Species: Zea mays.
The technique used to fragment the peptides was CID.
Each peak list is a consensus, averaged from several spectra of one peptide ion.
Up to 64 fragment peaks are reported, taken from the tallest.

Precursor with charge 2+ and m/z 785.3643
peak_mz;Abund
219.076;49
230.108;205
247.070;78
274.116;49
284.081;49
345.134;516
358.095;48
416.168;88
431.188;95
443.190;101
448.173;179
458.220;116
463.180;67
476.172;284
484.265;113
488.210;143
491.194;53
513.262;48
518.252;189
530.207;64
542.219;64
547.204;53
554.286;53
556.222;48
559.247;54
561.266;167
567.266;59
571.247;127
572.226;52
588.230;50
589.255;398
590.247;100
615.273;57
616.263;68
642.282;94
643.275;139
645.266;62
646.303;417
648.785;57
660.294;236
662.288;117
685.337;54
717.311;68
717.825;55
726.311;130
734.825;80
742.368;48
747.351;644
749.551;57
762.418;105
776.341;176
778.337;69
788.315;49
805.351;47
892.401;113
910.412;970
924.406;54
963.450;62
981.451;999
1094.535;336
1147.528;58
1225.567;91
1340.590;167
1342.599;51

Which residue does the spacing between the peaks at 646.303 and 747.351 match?
The residue mass of threonine (T) is 101.048, which matches the gap of 101.048.

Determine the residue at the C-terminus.
K, that is, lysine.

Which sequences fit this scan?
TQDMLAYTGAGDQAK
Assignment confidence: 99%
Competing matches: none

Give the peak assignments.
ion	m/z
y5	518.252
y7	646.303
y8	747.351
y9	910.412
y11	1094.535
y12	1225.567
y13	1340.590
y14^2	734.825
b2	230.108
b3	345.134
b4	476.172
b5	589.255
b6	660.294
b8	924.406
y9-H2O	892.401
y10-H2O	963.450
y13-NH3^2	662.288
y14-NH3^2	726.311
b5-H2O	571.247
b5-NH3	572.226
b6-H2O	642.282
b6-NH3	643.275
b7-H2O	805.351
a4	448.173
a5	561.266
prec-H2O^2	776.341
internal DM-CO	219.076
internal DM	247.070
internal DMLA	431.188
internal QDML	488.210

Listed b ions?
b2, b3, b4, b5, b6 and b8.